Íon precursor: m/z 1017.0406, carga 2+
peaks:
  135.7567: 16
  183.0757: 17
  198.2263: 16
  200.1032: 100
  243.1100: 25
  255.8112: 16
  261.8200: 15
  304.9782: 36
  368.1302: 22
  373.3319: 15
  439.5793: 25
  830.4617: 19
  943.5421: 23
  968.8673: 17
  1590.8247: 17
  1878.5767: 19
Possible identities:
1. AQLNQYMQLIENDIVLK (confidence 0.60)
Fragment matches:
b2-NH3+ 183.08
b2+ 200.10
int. NQ 243.11
y7+ 830.46
y8+ 943.54

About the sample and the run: The sample was sourced from Bacillus subtilis subsp. subtilis str. 168. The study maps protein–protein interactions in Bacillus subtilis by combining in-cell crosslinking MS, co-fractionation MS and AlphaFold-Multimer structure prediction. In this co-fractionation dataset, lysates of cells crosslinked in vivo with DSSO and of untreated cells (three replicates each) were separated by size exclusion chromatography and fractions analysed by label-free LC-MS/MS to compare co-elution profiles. Recorded for this sample: strain: 168. Digestion of the proteins employed trypsin. What were the spectra measured on? Q Exactive.